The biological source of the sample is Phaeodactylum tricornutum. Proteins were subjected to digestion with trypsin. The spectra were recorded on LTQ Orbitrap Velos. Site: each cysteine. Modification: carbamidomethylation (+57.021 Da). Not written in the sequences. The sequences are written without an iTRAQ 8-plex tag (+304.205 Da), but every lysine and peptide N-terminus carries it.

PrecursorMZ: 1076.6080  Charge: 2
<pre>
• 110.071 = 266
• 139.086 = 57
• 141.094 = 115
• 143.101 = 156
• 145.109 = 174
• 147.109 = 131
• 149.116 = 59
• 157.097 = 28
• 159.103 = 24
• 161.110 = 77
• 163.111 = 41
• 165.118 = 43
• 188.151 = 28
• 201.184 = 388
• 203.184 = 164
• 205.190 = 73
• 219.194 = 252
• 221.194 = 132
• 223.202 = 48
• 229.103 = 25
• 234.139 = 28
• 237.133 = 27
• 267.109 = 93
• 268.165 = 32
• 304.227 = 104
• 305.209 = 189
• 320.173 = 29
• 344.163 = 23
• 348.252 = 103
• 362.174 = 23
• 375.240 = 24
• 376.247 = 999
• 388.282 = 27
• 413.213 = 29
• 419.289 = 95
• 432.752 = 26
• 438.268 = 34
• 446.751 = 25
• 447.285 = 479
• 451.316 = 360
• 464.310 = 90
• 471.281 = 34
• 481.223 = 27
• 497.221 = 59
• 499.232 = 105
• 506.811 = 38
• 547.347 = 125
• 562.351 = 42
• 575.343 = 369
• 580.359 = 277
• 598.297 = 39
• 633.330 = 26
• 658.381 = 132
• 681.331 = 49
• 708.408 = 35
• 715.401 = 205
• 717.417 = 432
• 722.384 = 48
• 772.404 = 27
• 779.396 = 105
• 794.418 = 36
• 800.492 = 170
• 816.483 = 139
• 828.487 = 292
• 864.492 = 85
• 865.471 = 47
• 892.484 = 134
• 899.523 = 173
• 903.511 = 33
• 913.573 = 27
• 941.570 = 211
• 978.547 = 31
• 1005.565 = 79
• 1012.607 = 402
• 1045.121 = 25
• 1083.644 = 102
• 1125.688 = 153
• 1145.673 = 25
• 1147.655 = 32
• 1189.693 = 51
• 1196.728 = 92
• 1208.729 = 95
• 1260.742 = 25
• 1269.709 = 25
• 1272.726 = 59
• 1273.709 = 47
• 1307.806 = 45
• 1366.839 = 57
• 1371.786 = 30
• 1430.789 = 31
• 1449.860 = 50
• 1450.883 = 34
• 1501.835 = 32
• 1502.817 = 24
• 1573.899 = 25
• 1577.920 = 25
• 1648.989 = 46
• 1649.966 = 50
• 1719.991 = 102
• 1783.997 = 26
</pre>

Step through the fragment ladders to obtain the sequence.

The precursor sits at m/z 1076.6080 with charge 2+, so the neutral mass is 2151.201 Da.

Start at 19.018 (water plus a proton) and follow the y series from the C-terminus:
y1 451.316: +432.298 = K(+304.21)
y2 580.359: +129.043 = E
y3 717.417: +137.058 = H
y4 816.483: +99.066 = V
Last y -> MH+ (whole peptide): 1335.73 = an open gap

b fragments, read from the N-terminus, starting with one proton (1.007):
b1 376.247: +375.240 = A with the terminal +304.21
b2 447.285: +71.038 = A
b3 575.343: +128.058 = Q
b4 722.384: +147.041 = M(+15.99)
b5 779.396: +57.012 = G
b6 892.484: +113.088 = L/I
b7 1005.565: +113.081 = L/I
b9 1189.693: +184.128 = a gap that may be A + L/I (this step gives no order)

From b 1189.693, y 816.483 and the neutral mass: 147.04 = M(+15.99)

Together the steps give AAQM[Oxidation]GLL<184.128>M[Oxidation]VHEK, with each open stretch written as its mass. Leu and Ile weigh the same, so both are written L.

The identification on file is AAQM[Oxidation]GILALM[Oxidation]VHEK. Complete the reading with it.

The gap of 184.128 is AL, calculated 184.121.
Its calculated mass is 2151.201 Da, and the precursor gives 2151.201.

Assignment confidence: confident
What each peak is: 376.247 b1, 447.285 b2, 717.417 y3, 1012.607 y6-CH4SO, 575.343 b3, 451.316 y1, 828.487 b6-CH4SO, 580.359 y2, 110.071 imm. H, 941.570 b7-CH4SO, 715.401 b5-CH4SO, 305.209 cleaved tag, 899.523 y5-CH4SO, 1125.688 b9-CH4SO, 816.483 y4, 892.484 b6, 658.381 b4-CH4SO, 547.347 a3, 779.396 b5, 348.252 a1, 1083.644 y7-CH4SO, 419.289 a2, 1196.728 y8-CH4SO, 864.492 a6, 1005.565 b7, 1272.726 b10-CH4SO, 1366.839 y10-CH4SO, 1189.693 b9, 722.384 b4, 562.351 y2-H2O, 1371.786 b11-CH4SO